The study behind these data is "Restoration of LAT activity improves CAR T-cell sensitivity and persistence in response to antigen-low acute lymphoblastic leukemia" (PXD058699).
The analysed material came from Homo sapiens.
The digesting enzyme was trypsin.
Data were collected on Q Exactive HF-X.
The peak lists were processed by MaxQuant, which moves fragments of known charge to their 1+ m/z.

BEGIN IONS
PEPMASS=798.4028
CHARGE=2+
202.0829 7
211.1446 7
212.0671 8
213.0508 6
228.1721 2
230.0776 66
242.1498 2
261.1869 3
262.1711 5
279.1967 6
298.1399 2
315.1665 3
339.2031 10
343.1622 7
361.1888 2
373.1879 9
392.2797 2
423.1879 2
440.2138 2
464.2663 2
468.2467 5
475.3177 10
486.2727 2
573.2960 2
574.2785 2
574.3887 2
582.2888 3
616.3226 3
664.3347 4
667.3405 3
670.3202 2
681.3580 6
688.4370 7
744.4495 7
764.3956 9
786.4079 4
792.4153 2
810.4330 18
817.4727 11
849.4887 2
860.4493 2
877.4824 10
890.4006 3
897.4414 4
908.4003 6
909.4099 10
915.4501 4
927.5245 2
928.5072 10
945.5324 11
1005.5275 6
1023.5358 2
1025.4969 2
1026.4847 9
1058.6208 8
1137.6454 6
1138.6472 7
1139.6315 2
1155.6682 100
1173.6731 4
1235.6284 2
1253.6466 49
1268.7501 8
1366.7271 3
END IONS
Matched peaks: a2+ 202.0829; int LP 211.1446; b2-H2O+ 212.0671; b2-NH3+ 213.0508; b2+ 230.0776; int LQ 242.1498; y2-H2O+ 261.1869; y2-NH3+ 262.1711; y2+ 279.1967; a3+ 315.1665; int PLQ 339.2031; b3+ 343.1622; y3+ 392.2797; b4-NH3+ 423.1879; b4+ 440.2138; int PLQE 468.2467; y4-H3PO4+ 475.3177; y4+ 573.2960; y5-H3PO4+ 574.3887; int PLQEN 582.2888; b6-NH3+ 664.3347; b6+ 681.3580; y6-H3PO4+ 688.4370; y6+ 786.4079; y7-H3PO4+ 817.4727; y7-H2O+ 897.4414; y7+ 915.4501; y8-H3PO4+ 945.5324; y8-H2O+ 1025.4969; y8-NH3+ 1026.4847; y9-H3PO4+ 1058.6208; y10-H3PO4+ 1155.6682; y10-H2O+ 1235.6284; y10+ 1253.6466; y11-H3PO4+ 1268.7501; y11+ 1366.7271
Top candidate: DNLPLQENVT[+79.9663]IQK[+4.0251]
Conf.: 0.99
Theoretical neutral mass: 1594.7906 Da; Precursor mass error: +0.3 ppm; Intensity explained: 74%; Protein match: Kinesin-like protein KIF2C (KIF2C, Q99661); Order not fixed by the main ion series: D1-N2, L5-Q6, N8-V9, Q12-K13